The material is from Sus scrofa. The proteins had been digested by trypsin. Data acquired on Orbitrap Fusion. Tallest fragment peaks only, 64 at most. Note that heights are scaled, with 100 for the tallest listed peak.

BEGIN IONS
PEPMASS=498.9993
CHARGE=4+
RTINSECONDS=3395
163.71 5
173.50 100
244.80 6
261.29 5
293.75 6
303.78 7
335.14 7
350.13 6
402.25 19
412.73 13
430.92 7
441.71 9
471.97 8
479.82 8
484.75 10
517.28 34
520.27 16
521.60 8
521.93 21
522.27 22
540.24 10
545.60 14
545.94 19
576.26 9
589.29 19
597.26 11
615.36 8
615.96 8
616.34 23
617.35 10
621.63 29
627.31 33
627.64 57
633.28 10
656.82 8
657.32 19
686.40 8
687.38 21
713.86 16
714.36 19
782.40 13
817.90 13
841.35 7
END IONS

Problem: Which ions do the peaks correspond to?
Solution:
  402.25 y4
  517.28 y5
  616.34 y6
  687.38 y7
  412.73 y8++
  484.75 y10++
  520.27 y11++
  657.32 y13++
  713.86 y14++
  782.40 y15++
  521.93 y15+++
  817.90 y16++
  545.60 y16+++
  589.29 y17+++
  627.31 y18+++
  522.27 y15+++ 13C
  627.64 y18+++ 13C

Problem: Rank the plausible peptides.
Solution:
- INMAHLC(+58.01)IAGSHAVN(+0.98)GVAR (confidence 0.99)

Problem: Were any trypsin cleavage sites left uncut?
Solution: None were missed.

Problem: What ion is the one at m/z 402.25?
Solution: That's y4 at m/z 402.25, in other words the last 4 residues (GVAR), charge 1+.

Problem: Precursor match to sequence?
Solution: Calculated m/z 498.9990 implies an error of +0.6 ppm.

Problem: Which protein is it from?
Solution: Glycogen phosphorylase, muscle form (PYGM, P00489, Oryctolagus cuniculus), residues 440 to 458; the same sequence is also encoded elsewhere (other genes: 11).